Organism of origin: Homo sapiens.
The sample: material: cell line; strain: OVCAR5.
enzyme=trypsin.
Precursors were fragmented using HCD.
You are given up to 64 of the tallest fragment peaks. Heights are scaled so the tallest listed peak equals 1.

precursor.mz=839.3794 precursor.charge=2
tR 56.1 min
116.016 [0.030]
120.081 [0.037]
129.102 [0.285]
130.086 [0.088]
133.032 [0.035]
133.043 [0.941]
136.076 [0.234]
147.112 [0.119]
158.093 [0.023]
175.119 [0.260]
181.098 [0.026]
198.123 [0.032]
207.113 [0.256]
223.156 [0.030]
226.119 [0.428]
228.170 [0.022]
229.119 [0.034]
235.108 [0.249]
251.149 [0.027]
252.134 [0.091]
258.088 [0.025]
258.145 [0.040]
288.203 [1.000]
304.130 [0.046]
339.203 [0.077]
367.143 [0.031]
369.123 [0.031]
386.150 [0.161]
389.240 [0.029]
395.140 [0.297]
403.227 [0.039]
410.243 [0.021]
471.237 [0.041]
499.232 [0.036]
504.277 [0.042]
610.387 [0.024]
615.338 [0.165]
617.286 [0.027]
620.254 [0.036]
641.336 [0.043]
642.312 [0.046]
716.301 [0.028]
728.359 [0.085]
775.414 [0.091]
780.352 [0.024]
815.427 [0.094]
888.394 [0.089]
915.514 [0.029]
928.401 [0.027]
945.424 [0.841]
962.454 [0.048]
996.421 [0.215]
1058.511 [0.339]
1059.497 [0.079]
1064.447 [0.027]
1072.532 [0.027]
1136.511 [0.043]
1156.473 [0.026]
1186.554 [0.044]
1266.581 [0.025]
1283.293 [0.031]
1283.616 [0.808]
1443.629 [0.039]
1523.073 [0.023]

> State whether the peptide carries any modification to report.
Reportable modification: yes; carbamidomethylation on C3 and carbamidomethylation on C8.

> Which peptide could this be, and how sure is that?
AYC[Carbamidomethyl]PQIGC[Carbamidomethyl]SHTDIR 99%

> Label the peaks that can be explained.
ion	m/z
immonium C(cam)	133.043
immonium Y	136.076
y1-NH3	158.093
y1	175.119
internal PQ-CO	198.123
a2	207.113
internal PQ	226.119
internal DI	229.119
b2	235.108
internal C[Carbamidomethyl]P	258.088
y2	288.203
internal PQI	339.203
a3	367.143
internal C[Carbamidomethyl]PQ	386.150
b3	395.140
y3	403.227
internal C[Carbamidomethyl]PQI	499.232
y4	504.277
b5	620.254
y5	641.336
y11++	642.312
b6-NH3	716.301
y6	728.359
y7	888.394
y8-NH3	928.401
y8	945.424
y9	1058.511
b10-H2O	1156.473
y10	1186.554
y11-NH3	1266.581
y11	1283.616
y12	1443.629

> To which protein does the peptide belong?
E3 SUMO-protein ligase NSE2 (NSMCE2, Q96MF7), residues 208 to 221.

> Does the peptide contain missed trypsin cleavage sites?
No missed cleavages.

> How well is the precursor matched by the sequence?
A theoretical m/z of 839.3772 puts the error at +2.6 ppm.

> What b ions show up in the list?
b2, b3 and b5.